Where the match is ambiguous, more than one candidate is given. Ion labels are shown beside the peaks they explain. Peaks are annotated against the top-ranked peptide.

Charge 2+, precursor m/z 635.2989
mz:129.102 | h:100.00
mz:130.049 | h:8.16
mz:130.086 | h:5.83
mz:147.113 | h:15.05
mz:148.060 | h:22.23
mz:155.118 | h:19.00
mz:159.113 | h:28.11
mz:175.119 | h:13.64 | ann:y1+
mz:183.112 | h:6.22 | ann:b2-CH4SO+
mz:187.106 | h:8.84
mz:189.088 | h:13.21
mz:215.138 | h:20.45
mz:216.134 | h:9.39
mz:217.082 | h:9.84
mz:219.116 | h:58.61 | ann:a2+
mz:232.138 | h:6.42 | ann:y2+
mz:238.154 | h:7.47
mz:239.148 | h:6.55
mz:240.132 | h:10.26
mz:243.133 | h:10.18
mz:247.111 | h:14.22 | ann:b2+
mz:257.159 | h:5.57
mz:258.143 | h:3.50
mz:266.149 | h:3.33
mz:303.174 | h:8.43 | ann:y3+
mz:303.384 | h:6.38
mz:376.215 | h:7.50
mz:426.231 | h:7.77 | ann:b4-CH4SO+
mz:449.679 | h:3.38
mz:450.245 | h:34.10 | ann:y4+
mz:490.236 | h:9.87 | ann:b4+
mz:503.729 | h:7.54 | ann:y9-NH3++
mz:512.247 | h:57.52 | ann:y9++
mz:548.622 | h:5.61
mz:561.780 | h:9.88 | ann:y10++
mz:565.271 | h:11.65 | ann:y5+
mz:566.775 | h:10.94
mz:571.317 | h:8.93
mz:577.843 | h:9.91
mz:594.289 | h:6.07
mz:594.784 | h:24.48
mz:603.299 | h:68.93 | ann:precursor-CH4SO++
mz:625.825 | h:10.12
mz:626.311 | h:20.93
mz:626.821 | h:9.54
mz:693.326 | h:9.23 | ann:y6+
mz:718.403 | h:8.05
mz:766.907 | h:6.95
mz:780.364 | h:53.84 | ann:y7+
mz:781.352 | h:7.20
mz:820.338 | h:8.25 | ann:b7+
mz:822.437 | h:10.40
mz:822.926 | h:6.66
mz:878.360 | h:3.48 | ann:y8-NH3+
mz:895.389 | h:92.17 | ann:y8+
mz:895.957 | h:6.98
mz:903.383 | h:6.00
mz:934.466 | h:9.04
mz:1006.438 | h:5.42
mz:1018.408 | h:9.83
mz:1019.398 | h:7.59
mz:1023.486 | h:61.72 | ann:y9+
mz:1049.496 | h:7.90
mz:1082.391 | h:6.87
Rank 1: M[Oxidation]VKDSQDFAGR (almost certain, 99%)
Elemental formula: C52H84N16O19S | Calculated mass: 1268.5819 Da | Share of listed intensity explained: 51% | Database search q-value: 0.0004 | Order not shown by the fragments: none

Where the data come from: Proteolytic enzyme: trypsin. The fragments were produced by HCD.